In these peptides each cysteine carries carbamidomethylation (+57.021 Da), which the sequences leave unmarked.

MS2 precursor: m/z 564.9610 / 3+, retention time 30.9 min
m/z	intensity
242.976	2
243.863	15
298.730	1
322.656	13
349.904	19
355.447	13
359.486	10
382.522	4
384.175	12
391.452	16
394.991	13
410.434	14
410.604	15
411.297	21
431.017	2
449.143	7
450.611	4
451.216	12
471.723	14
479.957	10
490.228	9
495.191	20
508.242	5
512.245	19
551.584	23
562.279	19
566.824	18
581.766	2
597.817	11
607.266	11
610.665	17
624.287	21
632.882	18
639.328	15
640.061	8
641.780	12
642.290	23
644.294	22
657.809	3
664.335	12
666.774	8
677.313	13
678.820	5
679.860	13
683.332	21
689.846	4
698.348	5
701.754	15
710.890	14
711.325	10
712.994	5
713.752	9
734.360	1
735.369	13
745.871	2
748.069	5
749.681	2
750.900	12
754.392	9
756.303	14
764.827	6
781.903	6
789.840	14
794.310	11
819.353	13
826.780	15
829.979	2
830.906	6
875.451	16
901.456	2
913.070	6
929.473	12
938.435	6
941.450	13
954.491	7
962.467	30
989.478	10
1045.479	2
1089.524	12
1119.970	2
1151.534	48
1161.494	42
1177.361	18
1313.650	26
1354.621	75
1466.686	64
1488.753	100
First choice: LILAMYSKEPNEER
Certainty: fairly confident, 90%
Runners-up: nothing close
Elemental formula: C74H121N19O24S | Error: +3.5 ppm | Explained intensity: 18% | Bonds covered: 6 of 13 | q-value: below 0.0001 | Precursor neutral mass: 1691.861 Da | Stretches of unproven order: Y6-S7, K8-E9, P10-R14
Ion assignments: y12 = 1466.686 | y9 = 1151.534 | y5 = 644.294 | b4 = 411.297 | y6-NH3 = 756.303 | y11++ = 677.313 | y5++ = 322.656 | y10++ = 641.780 | y7++ = 451.216

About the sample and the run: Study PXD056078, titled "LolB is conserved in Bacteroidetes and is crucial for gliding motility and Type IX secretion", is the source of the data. Taxonomy: Flavobacterium johnsoniae. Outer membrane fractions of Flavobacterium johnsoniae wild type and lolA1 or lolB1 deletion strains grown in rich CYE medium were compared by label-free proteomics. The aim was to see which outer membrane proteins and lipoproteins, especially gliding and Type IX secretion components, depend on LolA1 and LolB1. Enzyme used for proteolysis: trypsin. Instrument for these spectra: timsTOF Pro.